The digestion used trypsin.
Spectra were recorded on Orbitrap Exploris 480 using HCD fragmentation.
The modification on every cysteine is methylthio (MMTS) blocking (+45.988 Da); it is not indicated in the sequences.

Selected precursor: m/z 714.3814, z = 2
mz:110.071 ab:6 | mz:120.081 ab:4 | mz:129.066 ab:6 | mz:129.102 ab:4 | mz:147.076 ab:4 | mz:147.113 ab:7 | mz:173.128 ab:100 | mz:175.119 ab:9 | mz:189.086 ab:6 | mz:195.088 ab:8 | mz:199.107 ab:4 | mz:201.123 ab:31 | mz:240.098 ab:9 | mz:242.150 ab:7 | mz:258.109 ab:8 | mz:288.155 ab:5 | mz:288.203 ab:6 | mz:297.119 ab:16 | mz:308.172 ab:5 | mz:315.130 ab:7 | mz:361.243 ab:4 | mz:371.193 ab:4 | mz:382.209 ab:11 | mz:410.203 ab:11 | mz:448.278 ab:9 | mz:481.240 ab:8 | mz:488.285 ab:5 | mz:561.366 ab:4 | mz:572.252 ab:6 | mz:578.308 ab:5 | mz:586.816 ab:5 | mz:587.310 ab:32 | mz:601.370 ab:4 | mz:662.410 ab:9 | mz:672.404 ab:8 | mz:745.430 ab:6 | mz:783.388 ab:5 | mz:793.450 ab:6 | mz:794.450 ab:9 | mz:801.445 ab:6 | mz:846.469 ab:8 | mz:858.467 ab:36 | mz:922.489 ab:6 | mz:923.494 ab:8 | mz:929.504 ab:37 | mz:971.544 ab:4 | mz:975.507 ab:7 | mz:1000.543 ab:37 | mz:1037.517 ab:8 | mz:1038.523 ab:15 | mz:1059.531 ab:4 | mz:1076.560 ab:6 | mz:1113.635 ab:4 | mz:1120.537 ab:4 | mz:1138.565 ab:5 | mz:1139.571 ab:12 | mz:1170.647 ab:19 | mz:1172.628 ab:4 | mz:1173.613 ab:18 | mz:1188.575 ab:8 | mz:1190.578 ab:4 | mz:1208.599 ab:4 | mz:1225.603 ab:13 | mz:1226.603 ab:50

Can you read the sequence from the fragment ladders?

Given a precursor m/z of 714.3814 and a charge of 2+, the neutral mass equals 1426.748 Da.

From a start of water plus a proton (19.018), the y ions read from the C-terminal end:
y1 175.119: +156.101 = R
y2 288.203: +113.084 = L/I
y4 488.285: +200.082 = perhaps A + E (order unknown)
y5 601.370: +113.085 = L/I
y6 672.404: +71.034 = A
y7 801.445: +129.041 = E
y8 858.467: +57.022 = G
y9 929.504: +71.037 = A
y10 1000.543: +71.039 = A
y11 1113.635: +113.092 = L/I
y12 1170.647: +57.012 = G
From the last y ion to the whole peptide (MH+): 257.11 = perhaps A + W, or E + Q (order unknown)

b ladder as read from the N-terminus, with a proton (1.007) as the base:
b2 258.109: +257.102 = perhaps A + W, or E + Q (order unknown)
b3 315.130: +57.021 = G

What the steps support is (257.102 Da)GLAAGEAL(200.082 Da)LR; they leave the rest open. Any L could be I.

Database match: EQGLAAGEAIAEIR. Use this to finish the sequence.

The gap of 257.102 is EQ, calculated 257.101.
The gap of 200.082 is AE, calculated 200.080.
Peptide mass: 1426.742 Da (calculated).

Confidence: high
Annotated peaks:
m/z 175.119: y1
m/z 288.203: y2
m/z 488.285: y4
m/z 601.370: y5
m/z 672.404: y6
m/z 801.445: y7
m/z 858.467: y8
m/z 929.504: y9
m/z 1000.543: y10
m/z 1113.635: y11
m/z 1170.647: y12
m/z 258.109: b2
m/z 315.130: b3
m/z 240.098: b2-H2O
m/z 297.119: b3-H2O
m/z 410.203: b4-H2O
m/z 481.240: b5-H2O
m/z 242.150: internal GLA
m/z 371.193: internal GEAI
Probably co-isolated: SISTDEMTLSTLK, charge 2, m/z 713.36; its peaks: y1 147.113, b2 201.123, b3 288.155, y3 361.243, y4 448.278, y6 662.410, y7 793.450, y8 922.489, y9 1037.517, y10 1138.565, y11 1225.603